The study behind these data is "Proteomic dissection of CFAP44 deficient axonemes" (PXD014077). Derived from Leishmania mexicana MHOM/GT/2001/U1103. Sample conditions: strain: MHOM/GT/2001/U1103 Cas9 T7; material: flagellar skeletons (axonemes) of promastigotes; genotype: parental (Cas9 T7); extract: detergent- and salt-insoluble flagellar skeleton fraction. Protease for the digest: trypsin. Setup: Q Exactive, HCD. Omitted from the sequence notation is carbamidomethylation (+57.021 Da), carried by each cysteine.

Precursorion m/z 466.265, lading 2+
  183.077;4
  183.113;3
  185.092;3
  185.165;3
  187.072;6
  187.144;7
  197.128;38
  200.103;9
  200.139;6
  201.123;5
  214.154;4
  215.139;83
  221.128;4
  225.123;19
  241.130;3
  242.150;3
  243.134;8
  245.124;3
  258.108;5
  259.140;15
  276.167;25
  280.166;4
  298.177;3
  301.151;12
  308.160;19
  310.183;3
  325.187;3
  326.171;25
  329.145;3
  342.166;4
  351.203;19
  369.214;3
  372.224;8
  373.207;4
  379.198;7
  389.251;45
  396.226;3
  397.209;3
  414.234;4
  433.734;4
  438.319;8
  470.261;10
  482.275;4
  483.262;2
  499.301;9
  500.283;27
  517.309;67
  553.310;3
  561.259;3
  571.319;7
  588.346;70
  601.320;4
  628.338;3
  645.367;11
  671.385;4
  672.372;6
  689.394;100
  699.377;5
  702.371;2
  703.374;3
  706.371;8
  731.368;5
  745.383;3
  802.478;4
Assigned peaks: 276.167 is y2 | 389.251 is y3 | 517.309 is y4 | 588.346 is y5 | 689.394 is y6 | 802.478 is y7 | 243.134 is b2 | 259.140 is y2-NH3 | 372.224 is y3-NH3 | 499.301 is y4-H2O | 500.283 is y4-NH3 | 571.319 is y5-NH3 | 671.385 is y6-H2O | 672.372 is y6-NH3 | 225.123 is b2-H2O | 326.171 is b3-H2O | 397.209 is b4-H2O | 215.139 is a2 | 200.103 is int AQ | 214.154 is int QL-CO | 242.150 is int QL | 301.151 is int TAQ | 414.234 is int LTAQ
ID: ELTAQLTR (prob. 99%)
Modified residues: none
Calculated monoisotopic mass: 930.5134 Da
Explained intensity: 70%
Backbone bonds with an ion: 6 of 7
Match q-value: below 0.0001
Measured neutral mass: 930.515 Da
Order not shown by the fragments: T7-R8